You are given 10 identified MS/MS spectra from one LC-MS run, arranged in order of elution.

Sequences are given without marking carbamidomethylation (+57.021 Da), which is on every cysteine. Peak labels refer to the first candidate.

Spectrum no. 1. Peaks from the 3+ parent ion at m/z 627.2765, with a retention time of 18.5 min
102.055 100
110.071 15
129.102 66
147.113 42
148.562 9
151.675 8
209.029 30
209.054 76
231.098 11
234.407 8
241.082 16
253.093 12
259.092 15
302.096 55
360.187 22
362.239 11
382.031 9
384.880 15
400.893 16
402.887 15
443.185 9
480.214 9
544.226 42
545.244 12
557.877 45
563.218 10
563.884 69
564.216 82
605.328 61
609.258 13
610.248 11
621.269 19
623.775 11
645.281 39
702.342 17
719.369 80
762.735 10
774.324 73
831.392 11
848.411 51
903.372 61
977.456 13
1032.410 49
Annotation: 147.113 y1 +K, 362.239 y3 +SK, 605.328 y6 +GGE, 719.369 y7 +N, 360.187 y7^2, 848.411 y8 +E, 977.456 y9 +E, 645.281 b5, 774.324 b6 +E, 903.372 b7 +E, 1032.410 b8 +E, 129.102 y1-H2O, 702.342 y7-NH3, 831.392 y8-NH3, 545.244 y10-NH3^2, 609.258 y11-H2O^2, 443.185 b7-H2O^2, 102.055 a1, 621.269 p-H2O^3, 231.098 int. ET, 241.082 int. EE-H2O, 259.092 int. EE
Interpretation: EREETEEEENGGESKK
Est. probability: 98%
Runners-up: nothing close
Formula: C73H118N22O36
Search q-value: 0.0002
Order not fixed by the main ion series: E1-T5, G11-E13, S14-K15

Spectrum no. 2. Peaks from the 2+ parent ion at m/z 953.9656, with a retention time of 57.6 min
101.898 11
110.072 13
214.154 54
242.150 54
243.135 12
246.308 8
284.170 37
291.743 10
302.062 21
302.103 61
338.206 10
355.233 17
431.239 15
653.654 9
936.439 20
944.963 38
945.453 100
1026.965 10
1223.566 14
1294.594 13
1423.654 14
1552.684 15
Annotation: 284.170 y2 +HK, 431.239 y3 +F, 1223.566 y9, 1294.594 y10 +A, 1423.654 y11 +E, 1552.684 y12 +E, 242.150 b2 +QI, 355.233 b3 +I, 338.206 b3-NH3, 214.154 a2, 944.963 p-H2O^2, 945.453 p-NH3^2, 243.135 int. IE, 110.072 H immonium
Interpretation: QIIEEADQYKEEFHK
Est. probability: 99%
Runners-up: nothing close
Formula: C85H127N21O29
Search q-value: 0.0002
Order not fixed by the main ion series: Q1-I2, D7-E12, H14-K15

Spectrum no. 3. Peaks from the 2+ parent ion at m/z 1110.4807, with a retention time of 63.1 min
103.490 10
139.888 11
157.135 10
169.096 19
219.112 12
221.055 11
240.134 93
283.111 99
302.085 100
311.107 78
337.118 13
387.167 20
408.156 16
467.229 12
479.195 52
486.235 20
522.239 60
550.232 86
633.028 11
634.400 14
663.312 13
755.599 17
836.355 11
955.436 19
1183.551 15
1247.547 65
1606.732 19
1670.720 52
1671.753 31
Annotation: 1247.547 y11, 1670.720 y14 +PYY, 955.436 y17^2 +PAA, 311.107 b2 +M[+15.9949]Y, 408.156 b3 +P, 479.195 b4 +A, 550.232 b5 +A, 1183.551 y11-CH4SO, 1606.732 y14-CH4SO, 486.235 b5-CH4SO, 283.111 a2, 522.239 a5, 169.096 int. PA, 240.134 int. PAA, 663.312 int. PAAPYY
Interpretation: M[+15.9949]YPAAPYYPM[+15.9949]YGGHQQQVS
Est. probability: 90%
Runners-up: nothing close
Formula: C100H138N24O30S2
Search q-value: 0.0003
Order not fixed by the main ion series: M1-Y2, P6-Y8, P9-S19

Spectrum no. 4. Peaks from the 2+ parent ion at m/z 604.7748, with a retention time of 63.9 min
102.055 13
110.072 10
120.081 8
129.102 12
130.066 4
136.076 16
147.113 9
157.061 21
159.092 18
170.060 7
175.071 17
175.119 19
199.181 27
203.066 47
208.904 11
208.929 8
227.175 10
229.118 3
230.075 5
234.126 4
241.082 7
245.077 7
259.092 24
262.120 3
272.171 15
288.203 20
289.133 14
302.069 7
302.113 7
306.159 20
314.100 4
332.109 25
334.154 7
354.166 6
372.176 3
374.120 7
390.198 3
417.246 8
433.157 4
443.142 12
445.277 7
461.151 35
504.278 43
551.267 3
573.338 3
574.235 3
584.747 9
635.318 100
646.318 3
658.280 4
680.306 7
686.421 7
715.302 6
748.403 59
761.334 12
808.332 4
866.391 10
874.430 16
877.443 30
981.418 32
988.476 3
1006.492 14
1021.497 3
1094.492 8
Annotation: 175.119 y1 +R, 288.203 y2 +I, 417.246 y3 +E, 504.278 y4 +S, 635.318 y5 +M, 748.403 y6 +I, 877.443 y7 +E, 1006.492 y8 +E, 203.066 b2 +SD, 332.109 b3 +E, 461.151 b4 +E, 574.235 b5 +I, 988.476 y8-H2O, 314.100 b3-H2O, 443.142 b4-H2O, 175.071 a2, 433.157 a4, 241.082 int. EE-H2O, 245.077 int. DE, 259.092 int. EE, 354.166 int. EEI-H2O, 372.176 int. EEI, 374.120 int. DEE, 102.055 E immonium
Interpretation: SDEEIMSEIR
Est. probability: 99%
Runners-up: nothing close
Formula: C48H81N13O21S
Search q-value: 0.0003
Order not fixed by the main ion series: S1-D2

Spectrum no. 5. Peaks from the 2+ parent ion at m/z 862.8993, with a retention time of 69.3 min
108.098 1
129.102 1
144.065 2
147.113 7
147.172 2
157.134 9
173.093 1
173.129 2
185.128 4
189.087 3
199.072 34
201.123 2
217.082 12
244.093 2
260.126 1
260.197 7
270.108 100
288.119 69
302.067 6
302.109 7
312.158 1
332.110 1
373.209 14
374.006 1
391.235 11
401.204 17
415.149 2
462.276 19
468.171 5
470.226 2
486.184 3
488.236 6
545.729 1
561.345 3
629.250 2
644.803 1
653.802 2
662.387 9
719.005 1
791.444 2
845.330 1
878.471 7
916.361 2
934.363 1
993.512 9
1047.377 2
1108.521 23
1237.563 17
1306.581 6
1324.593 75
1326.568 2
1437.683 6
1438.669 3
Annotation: 147.113 y1 +K, 260.197 y2 +I, 391.235 y3 +M, 462.276 y4 +A, 561.345 y5 +V, 662.387 y6 +T, 791.444 y7 +E, 878.471 y8 +S, 1108.521 y10 +DD, 1237.563 y11 +E, 1324.593 y12 +S, 1437.683 y13 +I, 217.082 b2 +DT, 288.119 b3 +A, 401.204 b4 +I, 488.236 b5 +S, 934.363 b9, 129.102 y1-H2O, 1306.581 y12-H2O, 653.802 y12-H2O^2, 199.072 b2-H2O, 270.108 b3-H2O, 470.226 b5-H2O, 916.361 b9-H2O, 189.087 a2, 260.126 a3, 373.209 a4, 157.134 int. AI-CO, 173.093 int. TA, 173.129 int. IS-CO, 185.128 int. AI, 201.123 int. IS, 332.110 int. SED
Interpretation: DTAISEDDSETVAMIK
Est. probability: 99%
Runners-up: nothing close
Formula: C70H117N17O31S
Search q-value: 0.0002
Order not fixed by the main ion series: D1-T2

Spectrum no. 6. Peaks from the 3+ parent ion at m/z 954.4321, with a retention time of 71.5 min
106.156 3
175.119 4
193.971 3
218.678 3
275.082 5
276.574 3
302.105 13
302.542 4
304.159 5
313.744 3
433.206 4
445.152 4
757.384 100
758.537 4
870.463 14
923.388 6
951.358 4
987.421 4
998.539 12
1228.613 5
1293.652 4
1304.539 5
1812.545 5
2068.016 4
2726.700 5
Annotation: 175.119 y1 +R, 304.159 y2 +E, 433.206 y3 +E, 757.384 y6 +PVQ, 870.463 y7 +I, 998.539 y8 +Q, 1228.613 y10 +TE, 275.082 b2 +NC, 1304.539 b11, 445.152 b4-H2O, 923.388 b16-H2O^2, 987.421 b17-H2O^2
Interpretation: NCSTGFHFPQQAEETEQIPVQEER
Est. probability: 90%
Runners-up: nothing close
Formula: C121H181N35O44S
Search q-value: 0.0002
Protein match: (thale cress) hypothetical protein (At4g28260, A0A178V1S9)
Organism: Arabidopsis thaliana
Order not fixed by the main ion series: N1-C2, S3-Q11, A12-E14, T15-E16, P19-Q21

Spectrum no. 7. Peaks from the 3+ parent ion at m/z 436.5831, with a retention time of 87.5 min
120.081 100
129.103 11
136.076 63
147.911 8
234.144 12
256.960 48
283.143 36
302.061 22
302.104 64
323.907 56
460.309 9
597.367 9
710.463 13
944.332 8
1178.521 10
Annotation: 234.144 y2 +SK, 460.309 y4 +IL, 597.367 y5 +H, 710.463 y6 +I, 129.103 y1-H2O, 283.143 a2, 120.081 F immonium, 136.076 Y immonium
Interpretation: FYSSLIHILSK
Est. probability: 90%
Runners-up: nothing close
Formula: C63H98N14O16
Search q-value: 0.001
Order not fixed by the main ion series: F1-L5, S10-K11

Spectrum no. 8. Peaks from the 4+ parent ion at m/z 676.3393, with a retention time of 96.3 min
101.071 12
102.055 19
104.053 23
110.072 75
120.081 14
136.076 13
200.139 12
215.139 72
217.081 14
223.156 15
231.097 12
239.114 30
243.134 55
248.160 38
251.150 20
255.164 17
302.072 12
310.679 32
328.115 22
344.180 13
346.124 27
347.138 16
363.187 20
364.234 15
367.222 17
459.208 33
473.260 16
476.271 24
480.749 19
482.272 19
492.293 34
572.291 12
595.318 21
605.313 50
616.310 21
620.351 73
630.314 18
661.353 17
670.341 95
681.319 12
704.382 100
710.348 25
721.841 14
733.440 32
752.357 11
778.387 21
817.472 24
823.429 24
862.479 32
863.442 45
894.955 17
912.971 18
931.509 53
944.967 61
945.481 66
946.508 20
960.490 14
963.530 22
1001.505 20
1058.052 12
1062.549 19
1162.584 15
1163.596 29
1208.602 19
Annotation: 616.310 y5, 721.841 y12^2, 778.387 y13^2 +L, 863.442 y15^2 +GI, 944.967 y16^2 +Y, 630.314 y16^3, 1001.505 y17^2 +I, 1058.052 y18^2 +L, 243.134 b2 +LE, 459.208 b4 +DT, 912.971 y16-CH4SO^2, 215.139 a2, 328.115 int. EDT-H2O, 344.180 int. TEL, 346.124 int. EDT, 101.071 Q immonium, 102.055 E immonium, 104.053 M immonium, 110.072 H immonium, 136.076 Y immonium
Interpretation: LEDTELIYGILIDKDMSHPQM[+15.9949]PK
Est. probability: 85%
Runners-up: nothing close
Formula: C119H192N28O39S2
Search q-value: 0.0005
Order not fixed by the main ion series: L1-E2, D3-T4, G9-I10, I12-H18, P19-K23
Probable co-eluting peptide: HTDVLDAITTHLDIGSYR (3+, m/z 676.35): 239.114 b2, 595.318 y5, 681.319 b6, 710.348 y6, 752.357 b7, 823.429 y7, 960.490 y8, 1162.584 y10

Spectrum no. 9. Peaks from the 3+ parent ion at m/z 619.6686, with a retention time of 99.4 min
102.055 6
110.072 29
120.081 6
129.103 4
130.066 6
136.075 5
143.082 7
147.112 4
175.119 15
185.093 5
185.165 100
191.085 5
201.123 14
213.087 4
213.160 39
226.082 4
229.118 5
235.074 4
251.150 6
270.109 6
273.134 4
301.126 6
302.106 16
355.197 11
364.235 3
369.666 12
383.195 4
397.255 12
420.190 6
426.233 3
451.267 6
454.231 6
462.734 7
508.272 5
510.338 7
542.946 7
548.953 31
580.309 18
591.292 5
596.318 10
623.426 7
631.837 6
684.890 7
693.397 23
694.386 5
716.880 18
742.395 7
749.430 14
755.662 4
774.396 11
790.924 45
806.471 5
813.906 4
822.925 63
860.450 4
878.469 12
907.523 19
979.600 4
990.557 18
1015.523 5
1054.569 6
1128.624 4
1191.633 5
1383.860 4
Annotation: 175.119 y1 +R, 451.267 y3 +YL, 580.309 y4 +E, 693.397 y5 +L, 806.471 y6 +L, 907.523 y7 +T, 1054.569 y8 +M[+15.9949], 1191.633 y9 +H, 596.318 y9^2, 631.837 y10^2 +A, 716.880 y12^2 +GL, 774.396 y13^2 +D, 822.925 y14^2 +P, 548.953 y14^3, 213.160 b2 +VL, 990.557 y8-CH4SO, 684.890 y12-CH4SO^2, 742.395 y13-CH4SO^2, 790.924 y14-CH4SO^2, 813.906 y14-H2O^2, 185.165 a2, 185.093 int. PD-CO, 213.087 int. PD, 270.109 int. PDG, 383.195 int. LPDG, 454.231 int. PDGLA, 591.292 int. PDGLAH, 102.055 E immonium, 110.072 H immonium, 136.075 Y immonium
Interpretation: VLPDGLAHM[+15.9949]TLLEYLR
Est. probability: 99%
Runners-up: nothing close
Formula: C84H137N21O24S
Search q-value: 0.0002
Order not fixed by the main ion series: V1-L2, G5-L6, Y14-L15

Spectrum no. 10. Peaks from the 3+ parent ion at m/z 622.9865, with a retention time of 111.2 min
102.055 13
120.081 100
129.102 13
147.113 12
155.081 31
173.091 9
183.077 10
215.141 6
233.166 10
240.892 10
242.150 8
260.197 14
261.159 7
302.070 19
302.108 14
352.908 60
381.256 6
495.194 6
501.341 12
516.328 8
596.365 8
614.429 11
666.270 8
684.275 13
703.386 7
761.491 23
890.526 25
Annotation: 147.113 y1 +K, 260.197 y2 +L, 501.341 y4 +QL, 614.429 y5 +I, 761.491 y6 +F, 381.256 y6^2, 890.526 y7 +E, 129.102 y1-H2O, 703.386 y11-NH3^2, 183.077 b2-H2O, 684.275 b6-H2O, 102.055 a1, 173.091 a2, 233.166 int. FI-CO, 242.150 int. IQ, 261.159 int. FI, 120.081 F immonium
Interpretation: EAEDKEFQEFIQLLK
Est. probability: 90%
Runners-up: nothing close
Formula: C85H131N19O28
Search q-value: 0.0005
Order not fixed by the main ion series: E1-Q8, Q12-L13

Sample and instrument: This sample is of Arabidopsis thaliana origin. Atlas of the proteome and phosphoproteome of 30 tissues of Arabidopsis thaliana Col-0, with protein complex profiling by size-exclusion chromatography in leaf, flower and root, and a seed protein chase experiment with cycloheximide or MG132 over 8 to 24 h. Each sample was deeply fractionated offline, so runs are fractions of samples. Cleavage enzyme: trypsin. Fragmentation: HCD; instrument: Q Exactive HF.